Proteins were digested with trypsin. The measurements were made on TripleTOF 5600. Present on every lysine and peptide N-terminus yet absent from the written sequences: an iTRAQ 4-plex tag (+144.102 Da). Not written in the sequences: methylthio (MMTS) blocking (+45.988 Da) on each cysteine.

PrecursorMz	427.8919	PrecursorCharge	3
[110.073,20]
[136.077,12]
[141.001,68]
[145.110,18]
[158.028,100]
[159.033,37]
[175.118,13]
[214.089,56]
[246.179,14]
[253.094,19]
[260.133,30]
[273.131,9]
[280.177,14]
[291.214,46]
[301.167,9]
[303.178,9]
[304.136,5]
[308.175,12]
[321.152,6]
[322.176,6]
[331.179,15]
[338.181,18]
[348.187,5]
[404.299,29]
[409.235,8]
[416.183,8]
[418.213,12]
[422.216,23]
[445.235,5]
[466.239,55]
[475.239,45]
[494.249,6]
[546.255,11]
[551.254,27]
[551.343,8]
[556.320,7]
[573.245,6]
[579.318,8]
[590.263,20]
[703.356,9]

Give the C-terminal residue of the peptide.
Arginine, written R.

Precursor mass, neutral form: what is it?
Subtract 1.00728 from the m/z and multiply the result by 3: 1280.654 Da.

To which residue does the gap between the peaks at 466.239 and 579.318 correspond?
The difference is 113.079, which corresponds to leucine or isoleucine (L/I), residue mass 113.084.

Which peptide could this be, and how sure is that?
YTGIIDHYR
Assignment confidence: 0.99

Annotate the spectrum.
mz,ion
466.239,b3
475.239,y3
422.216,precursor-NH3 3+
110.073,imm H
590.263,y4
338.181,y2
145.110,cleaved tag
280.177,a1
175.118,y1
136.077,imm Y
308.175,b1
703.356,y5
579.318,b4
573.245,y4-NH3
321.152,y2-NH3

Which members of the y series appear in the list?
y1, y2, y3, y4 and y5.

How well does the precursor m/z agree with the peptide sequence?
The mass error is -7.5 ppm, as the calculated m/z is 427.8951.

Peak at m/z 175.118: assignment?
m/z: 175.118 | Ion: y1 | Description: the last residue (R), charge 1+